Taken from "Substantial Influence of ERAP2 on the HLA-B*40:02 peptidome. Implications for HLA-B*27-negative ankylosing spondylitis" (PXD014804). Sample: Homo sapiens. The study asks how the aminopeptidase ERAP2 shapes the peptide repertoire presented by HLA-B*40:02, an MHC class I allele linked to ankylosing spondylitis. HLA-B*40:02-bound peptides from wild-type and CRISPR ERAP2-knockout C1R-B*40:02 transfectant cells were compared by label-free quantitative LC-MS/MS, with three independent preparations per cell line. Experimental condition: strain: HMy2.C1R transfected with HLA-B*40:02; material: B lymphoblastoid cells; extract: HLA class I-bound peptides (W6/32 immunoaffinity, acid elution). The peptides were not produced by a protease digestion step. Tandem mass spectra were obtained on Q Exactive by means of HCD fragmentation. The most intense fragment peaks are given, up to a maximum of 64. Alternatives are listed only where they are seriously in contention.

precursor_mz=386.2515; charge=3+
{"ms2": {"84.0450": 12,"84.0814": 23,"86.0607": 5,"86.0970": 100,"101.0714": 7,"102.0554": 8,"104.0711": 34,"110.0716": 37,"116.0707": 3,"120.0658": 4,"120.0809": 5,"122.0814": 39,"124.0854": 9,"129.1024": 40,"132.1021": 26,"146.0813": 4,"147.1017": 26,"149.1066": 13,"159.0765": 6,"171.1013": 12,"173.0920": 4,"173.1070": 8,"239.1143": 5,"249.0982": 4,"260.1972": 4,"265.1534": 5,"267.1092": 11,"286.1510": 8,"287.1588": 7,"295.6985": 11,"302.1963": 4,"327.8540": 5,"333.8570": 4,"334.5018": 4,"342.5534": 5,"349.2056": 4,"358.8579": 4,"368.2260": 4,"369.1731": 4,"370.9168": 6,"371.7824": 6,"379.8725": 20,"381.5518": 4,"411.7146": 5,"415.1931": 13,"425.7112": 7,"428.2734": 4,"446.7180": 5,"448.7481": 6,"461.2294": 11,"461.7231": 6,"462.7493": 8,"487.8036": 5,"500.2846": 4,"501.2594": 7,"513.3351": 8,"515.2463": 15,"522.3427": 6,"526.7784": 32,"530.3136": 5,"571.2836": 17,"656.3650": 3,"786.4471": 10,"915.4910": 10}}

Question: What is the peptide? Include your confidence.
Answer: REEIKKKIL
Reliability: probable
Also possible: none in contention

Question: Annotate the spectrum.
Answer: {"y(1)": 132.1021, "y(6)(2+)": 371.7824, "b(2)": 286.1510, "b(3)": 415.1931, "b(5)": 656.3650, "b(8)(2+)": 513.3351, "imm(E-H2O)": 84.0450, "imm(K-NH3)": 84.0814, "imm(L/I)": 86.0970, "imm(E)": 102.0554}